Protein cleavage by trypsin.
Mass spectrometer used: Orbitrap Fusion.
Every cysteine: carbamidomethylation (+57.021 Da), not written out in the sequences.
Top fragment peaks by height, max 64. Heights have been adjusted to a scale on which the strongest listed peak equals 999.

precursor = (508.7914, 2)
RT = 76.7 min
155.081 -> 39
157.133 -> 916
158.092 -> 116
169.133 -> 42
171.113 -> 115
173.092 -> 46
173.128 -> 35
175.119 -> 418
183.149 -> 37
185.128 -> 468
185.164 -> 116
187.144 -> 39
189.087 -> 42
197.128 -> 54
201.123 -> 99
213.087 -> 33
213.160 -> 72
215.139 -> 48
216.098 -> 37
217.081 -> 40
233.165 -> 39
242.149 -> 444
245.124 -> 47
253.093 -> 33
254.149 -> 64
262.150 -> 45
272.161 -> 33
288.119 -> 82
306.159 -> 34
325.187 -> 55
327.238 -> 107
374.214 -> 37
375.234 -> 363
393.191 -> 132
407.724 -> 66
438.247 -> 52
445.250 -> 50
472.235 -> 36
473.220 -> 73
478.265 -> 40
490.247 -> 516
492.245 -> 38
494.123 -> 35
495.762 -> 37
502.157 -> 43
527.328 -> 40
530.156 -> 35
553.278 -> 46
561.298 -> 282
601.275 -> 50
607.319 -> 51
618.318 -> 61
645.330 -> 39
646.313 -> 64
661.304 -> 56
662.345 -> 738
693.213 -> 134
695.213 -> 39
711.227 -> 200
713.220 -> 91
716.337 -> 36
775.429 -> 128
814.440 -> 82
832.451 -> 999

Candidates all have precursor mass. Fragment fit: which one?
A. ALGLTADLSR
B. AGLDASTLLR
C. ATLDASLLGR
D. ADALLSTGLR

The peptide is ALGLTADLSR (A).

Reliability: 99%
Peaks accounted for: 155.081 -> int(TA-H2O) | 157.133 -> a2 | 158.092 -> y1-NH3 | 171.113 -> int(LG) | 173.092 -> int(TA) | 173.128 -> int(LS-CO) | 175.119 -> y1 | 185.128 -> b2 | 187.144 -> int(LT-CO) | 197.128 -> int(LT-H2O) | 201.123 -> int(LS) | 215.139 -> int(LT) | 242.149 -> b3 | 245.124 -> y2-NH3 | 254.149 -> int(GLT-H2O) | 262.150 -> y2 | 272.161 -> int(GLT) | 288.119 -> int(TAD) | 375.234 -> y3 | 407.724 -> y8-H2O^2+ | 561.298 -> y5 | 662.345 -> y6 | 775.429 -> y7 | 814.440 -> y8-H2O | 832.451 -> y8